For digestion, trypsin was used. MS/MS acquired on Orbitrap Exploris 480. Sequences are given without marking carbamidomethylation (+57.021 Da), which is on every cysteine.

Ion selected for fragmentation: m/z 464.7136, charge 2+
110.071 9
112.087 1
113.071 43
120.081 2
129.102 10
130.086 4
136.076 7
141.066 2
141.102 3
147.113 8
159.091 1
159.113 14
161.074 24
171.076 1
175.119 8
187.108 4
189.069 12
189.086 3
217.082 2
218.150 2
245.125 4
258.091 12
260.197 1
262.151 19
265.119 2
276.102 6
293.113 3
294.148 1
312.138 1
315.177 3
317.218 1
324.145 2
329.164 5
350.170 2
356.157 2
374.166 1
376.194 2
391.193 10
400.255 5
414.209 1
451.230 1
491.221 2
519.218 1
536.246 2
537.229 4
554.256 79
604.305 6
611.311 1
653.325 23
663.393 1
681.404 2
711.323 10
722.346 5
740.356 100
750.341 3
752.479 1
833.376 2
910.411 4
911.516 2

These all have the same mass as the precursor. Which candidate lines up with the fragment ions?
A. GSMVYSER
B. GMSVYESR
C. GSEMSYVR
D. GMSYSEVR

B - GMSVYESR.

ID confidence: almost certain, 99%
Interpreted peaks: 175.119 -> y1 +R; 262.151 -> y2 +S; 391.193 -> y3 +E; 554.256 -> y4 +Y; 653.325 -> y5 +V; 740.356 -> y6 +S; 189.069 -> b2 +GM; 276.102 -> b3 +S; 245.125 -> y2-NH3; 374.166 -> y3-NH3; 536.246 -> y4-H2O; 537.229 -> y4-NH3; 722.346 -> y6-H2O; 258.091 -> b3-H2O; 161.074 -> a2; 159.113 -> int(SV-CO); 187.108 -> int(SV); 189.086 -> int(ES-CO); 217.082 -> int(ES); 265.119 -> int(YE-CO); 293.113 -> int(YE); 350.170 -> int(SVY); 112.087 -> imm(R-NH3); 136.076 -> imm(Y)